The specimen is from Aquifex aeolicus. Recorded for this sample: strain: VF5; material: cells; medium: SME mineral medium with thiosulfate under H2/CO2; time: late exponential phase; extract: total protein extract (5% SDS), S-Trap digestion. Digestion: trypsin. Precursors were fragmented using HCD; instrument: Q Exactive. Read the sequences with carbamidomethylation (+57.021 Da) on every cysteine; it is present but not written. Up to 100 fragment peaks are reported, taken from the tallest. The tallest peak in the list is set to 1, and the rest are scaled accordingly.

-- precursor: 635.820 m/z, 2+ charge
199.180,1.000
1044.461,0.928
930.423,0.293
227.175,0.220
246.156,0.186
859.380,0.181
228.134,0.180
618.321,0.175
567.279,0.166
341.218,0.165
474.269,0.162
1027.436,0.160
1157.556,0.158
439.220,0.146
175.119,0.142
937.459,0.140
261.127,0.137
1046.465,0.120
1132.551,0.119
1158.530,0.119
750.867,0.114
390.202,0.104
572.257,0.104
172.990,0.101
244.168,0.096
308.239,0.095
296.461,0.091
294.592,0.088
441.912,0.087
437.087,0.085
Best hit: IINAYEQYEK
ID confidence: confident
Also possible: none found
Mods: none | Elemental formula: C58H87N13O19 | Calculated mass: 1269.6241 Da | Intensity explained: 61% | Bond coverage: 6 of 9 | Protein's organism: Aquifex aeolicus | Observed mass: 1269.625 Da | Order not shown by the fragments: Y5-E6, Y8-K10
Explained peaks: a2 (199.18), b2 (227.18), IN internal (228.13), b3 (341.22), y3 (439.22), y4 (567.28), y6 (859.38), y7 (930.42), y8-NH3 (1027.44), y8 (1044.46), y9 (1157.56)